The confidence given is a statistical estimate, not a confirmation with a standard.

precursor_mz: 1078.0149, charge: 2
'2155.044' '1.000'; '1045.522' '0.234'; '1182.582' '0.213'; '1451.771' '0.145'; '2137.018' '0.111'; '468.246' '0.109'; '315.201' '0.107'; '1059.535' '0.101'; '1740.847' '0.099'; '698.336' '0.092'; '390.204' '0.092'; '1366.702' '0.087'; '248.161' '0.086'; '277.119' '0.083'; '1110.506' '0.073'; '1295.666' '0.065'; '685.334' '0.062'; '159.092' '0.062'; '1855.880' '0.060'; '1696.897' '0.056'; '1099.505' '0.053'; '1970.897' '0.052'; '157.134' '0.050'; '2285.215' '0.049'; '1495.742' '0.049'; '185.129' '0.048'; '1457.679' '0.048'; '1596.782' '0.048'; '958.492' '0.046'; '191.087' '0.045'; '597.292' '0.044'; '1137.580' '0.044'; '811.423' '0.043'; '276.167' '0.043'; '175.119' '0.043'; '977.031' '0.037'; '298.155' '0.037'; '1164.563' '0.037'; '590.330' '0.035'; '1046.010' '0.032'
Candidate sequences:
1. ALDDGSTEALHSFLTEGYTK | 99%
Formula: C94H143N23O35
Calculated mass: 2154.0117 Da
Precursor mass error: +1.6 ppm
Bonds covered: 15 of 19
Residues the ladder does not order: A1-L2, G5-S6, G17-Y18, T19-K20
Peak annotations:
'2155.044' '1.000' "unassigned"; '1045.522' '0.234' "y9"; '1182.582' '0.213' "y10"; '1451.771' '0.145' "unassigned"; '2137.018' '0.111' "unassigned"; '468.246' '0.109' "y4"; '315.201' '0.107' "unassigned"; '1059.535' '0.101' "unassigned"; '1740.847' '0.099' "y16"; '698.336' '0.092' "y6"; '390.204' '0.092' "unassigned"; '1366.702' '0.087' "y12"; '248.161' '0.086' "y2"; '277.119' '0.083' "unassigned"; '1110.506' '0.073' "b11"; '1295.666' '0.065' "y11"; '685.334' '0.062' "unassigned"; '159.092' '0.062' "unassigned"; '1855.880' '0.060' "y17"; '1696.897' '0.056' "unassigned"; '1099.505' '0.053' "unassigned"; '1970.897' '0.052' "y18"; '157.134' '0.050' "a2"; '2285.215' '0.049' "unassigned"; '1495.742' '0.049' "y13"; '185.129' '0.048' "b2"; '1457.679' '0.048' "unassigned"; '1596.782' '0.048' "y14"; '958.492' '0.046' "y8"; '191.087' '0.045' "unassigned"; '597.292' '0.044' "y5"; '1137.580' '0.044' "unassigned"; '811.423' '0.043' "y7"; '276.167' '0.043' "unassigned"; '175.119' '0.043' "unassigned"; '977.031' '0.037' "unassigned"; '298.155' '0.037' "unassigned"; '1164.563' '0.037' "y10-H2O"; '590.330' '0.035' "unassigned"; '1046.010' '0.032' "unassigned"

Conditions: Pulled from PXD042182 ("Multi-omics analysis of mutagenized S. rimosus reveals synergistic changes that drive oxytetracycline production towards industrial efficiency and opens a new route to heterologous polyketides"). In terms of species, the sample is from Streptomyces rimosus subsp. rimosus. Conditions of this sample: material: cells. Enzyme: trypsin. Note that the instrument was Q Exactive HF. Fragments with a clear isotope pattern were recalculated as singly charged ions.